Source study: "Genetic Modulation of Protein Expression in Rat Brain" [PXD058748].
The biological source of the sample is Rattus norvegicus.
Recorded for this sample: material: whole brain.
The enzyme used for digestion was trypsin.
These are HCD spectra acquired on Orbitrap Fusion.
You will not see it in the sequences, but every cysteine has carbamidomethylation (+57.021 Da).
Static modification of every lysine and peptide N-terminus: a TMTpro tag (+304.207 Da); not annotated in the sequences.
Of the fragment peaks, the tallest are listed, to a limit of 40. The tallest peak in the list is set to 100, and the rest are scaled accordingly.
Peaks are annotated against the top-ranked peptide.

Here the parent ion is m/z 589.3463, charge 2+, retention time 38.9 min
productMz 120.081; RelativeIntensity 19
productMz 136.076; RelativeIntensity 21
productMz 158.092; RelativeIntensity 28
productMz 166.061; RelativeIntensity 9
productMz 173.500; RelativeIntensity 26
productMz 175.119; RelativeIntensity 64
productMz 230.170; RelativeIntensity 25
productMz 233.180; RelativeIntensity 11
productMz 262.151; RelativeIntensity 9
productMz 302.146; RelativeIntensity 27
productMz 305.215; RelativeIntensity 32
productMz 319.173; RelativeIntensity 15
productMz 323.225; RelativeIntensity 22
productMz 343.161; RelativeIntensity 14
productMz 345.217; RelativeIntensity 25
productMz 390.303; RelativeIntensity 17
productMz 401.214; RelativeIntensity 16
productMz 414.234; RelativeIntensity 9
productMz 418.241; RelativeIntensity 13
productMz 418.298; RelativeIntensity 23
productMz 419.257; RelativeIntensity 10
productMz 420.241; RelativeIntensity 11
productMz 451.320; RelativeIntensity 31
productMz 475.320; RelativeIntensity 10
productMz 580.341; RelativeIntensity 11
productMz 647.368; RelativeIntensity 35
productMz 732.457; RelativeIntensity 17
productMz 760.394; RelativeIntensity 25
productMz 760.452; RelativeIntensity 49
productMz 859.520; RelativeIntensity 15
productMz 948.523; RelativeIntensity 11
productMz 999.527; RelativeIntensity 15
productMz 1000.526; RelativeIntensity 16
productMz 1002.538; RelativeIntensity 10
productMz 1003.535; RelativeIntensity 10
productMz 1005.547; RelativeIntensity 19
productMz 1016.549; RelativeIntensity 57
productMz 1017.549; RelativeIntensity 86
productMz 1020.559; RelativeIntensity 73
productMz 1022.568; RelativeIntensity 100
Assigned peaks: 175.119 y1 | 262.151 y2 | 319.173 y3 | 418.241 y4 | 760.394 y8 | 418.298 b1 | 475.320 b2 | 647.368 b4 | 760.452 b5 | 859.520 b6 | 158.092 y1-NH3 | 302.146 y3-NH3 | 401.214 y4-NH3 | 390.303 a1 | 732.457 a5 | 580.341 p-H2O++ | 343.161 int(GDGL) | 305.215 tag ion
Possible peptides:
  LGDGLVGSR: 99%
Mods: only the fixed ones
Chemical formula: C44[13C]7H89N13[15N]2O16
Calculated monoisotopic mass: 1176.6787 Da
Mass error: -0.6 ppm
Backbone bonds with an ion: 7 of 8
Source protein: Inter alpha-trypsin inhibitor, heavy chain 4 (Itih4, F7EYF5)
Protein positions: 651-659
Neutral mass: 1176.678 Da